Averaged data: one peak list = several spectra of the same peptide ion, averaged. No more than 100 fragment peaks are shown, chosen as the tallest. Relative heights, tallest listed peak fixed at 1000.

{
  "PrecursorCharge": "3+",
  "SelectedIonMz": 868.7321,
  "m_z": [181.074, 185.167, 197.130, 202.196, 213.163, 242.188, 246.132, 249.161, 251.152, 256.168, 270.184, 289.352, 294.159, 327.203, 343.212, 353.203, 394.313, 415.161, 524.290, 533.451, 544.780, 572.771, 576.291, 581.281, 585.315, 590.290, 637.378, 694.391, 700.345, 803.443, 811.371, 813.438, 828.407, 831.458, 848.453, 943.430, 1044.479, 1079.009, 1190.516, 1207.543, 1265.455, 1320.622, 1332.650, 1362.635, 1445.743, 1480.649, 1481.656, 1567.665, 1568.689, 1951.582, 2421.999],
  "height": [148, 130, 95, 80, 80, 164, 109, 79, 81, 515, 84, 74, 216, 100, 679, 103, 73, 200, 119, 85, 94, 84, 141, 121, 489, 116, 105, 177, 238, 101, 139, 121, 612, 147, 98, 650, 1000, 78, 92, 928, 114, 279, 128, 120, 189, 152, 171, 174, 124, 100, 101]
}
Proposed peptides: {"(succ)-LVAMGGIGHTSC(cam)LYTDQDNQPAR": "90%"}
Molecular formula: C108H170N32O39S2
Calculated mass: 2603.1744 Da
Share of listed intensity explained: 52%
Bonds covered: 9 of 22
Protein's organism: Escherichia coli
Residues the ladder does not order: L1-S11, N19-Q20, P21-R23
Ions assigned: y3 +PAR = 343.212, y5 +NQ = 585.315, y6 +D = 700.345, y7 +Q = 828.407, y8 +D = 943.430, y9 +T = 1044.479, y10 +Y = 1207.543, y11 +L = 1320.622, y12 +C(cam) = 1480.649, y7-NH3 = 811.371, y10-NH3 = 1190.516, y12 M+1 = 1481.656

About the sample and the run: Source species: Escherichia coli. The peptide ions were fragmented by HCD.